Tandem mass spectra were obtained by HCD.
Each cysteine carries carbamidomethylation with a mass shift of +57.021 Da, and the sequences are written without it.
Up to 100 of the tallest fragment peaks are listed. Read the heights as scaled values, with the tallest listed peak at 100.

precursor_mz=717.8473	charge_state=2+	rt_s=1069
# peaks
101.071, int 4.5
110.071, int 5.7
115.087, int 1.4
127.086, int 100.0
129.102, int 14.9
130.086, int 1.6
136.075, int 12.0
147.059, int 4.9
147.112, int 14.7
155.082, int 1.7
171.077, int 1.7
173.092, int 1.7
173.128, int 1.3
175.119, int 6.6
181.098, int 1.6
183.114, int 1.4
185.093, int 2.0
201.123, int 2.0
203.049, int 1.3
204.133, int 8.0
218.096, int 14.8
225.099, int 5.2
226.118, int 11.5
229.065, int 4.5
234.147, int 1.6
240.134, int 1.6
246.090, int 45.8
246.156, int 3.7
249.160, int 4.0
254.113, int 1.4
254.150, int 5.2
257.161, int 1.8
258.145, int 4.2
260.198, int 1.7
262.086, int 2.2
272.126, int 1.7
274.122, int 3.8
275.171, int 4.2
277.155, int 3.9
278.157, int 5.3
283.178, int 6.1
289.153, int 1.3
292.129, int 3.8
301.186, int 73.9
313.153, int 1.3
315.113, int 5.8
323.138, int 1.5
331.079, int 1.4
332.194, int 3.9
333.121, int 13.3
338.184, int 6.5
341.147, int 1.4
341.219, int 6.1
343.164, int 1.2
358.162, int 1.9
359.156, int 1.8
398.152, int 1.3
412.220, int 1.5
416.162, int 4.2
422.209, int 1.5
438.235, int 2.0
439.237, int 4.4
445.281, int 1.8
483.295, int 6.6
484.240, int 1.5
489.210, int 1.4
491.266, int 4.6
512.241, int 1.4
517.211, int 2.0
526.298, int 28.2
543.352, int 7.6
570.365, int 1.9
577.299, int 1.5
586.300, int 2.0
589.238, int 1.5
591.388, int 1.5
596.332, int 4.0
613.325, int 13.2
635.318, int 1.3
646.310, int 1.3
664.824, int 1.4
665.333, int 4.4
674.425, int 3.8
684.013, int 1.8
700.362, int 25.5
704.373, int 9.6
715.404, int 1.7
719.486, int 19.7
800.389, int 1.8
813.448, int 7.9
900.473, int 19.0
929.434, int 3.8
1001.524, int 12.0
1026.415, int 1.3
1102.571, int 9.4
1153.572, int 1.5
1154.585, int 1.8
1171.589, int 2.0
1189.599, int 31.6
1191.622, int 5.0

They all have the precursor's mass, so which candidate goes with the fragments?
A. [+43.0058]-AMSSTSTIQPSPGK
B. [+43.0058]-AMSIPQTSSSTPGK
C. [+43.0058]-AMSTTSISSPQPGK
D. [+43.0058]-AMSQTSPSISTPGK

C, namely [+43.0058]-AMSTTSISSPQPGK.

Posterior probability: 0.99
Labelled peaks:
| m/z | ion |
|---|---|
| 101.07 | Q immonium |
| 127.09 | PG-CO internal |
| 129.10 | y1-H2O |
| 130.09 | y1-NH3 |
| 147.11 | y1 |
| 155.08 | PG internal |
| 173.13 | SI-CO internal |
| 183.11 | SI-H2O internal |
| 185.09 | SP internal |
| 201.12 | SI internal |
| 204.13 | y2 |
| 218.10 | a2 |
| 226.12 | PQ internal |
| 246.09 | b2 |
| 254.11 | SSP-H2O internal |
| 272.13 | SSP internal |
| 283.18 | y3-H2O |
| 301.19 | y3 |
| 315.11 | b3-H2O |
| 333.12 | b3 |
| 412.22 | y4-NH3 |
| 416.16 | b4-H2O |
| 517.21 | b5-H2O |
| 526.30 | y5 |
| 586.30 | y12-H2O²⁺ |
| 613.33 | y6 |
| 700.36 | y7 |
| 813.45 | y8 |
| 900.47 | y9 |
| 1001.52 | y10 |
| 1102.57 | y11 |
| 1171.59 | y12-H2O |
| 1189.60 | y12 |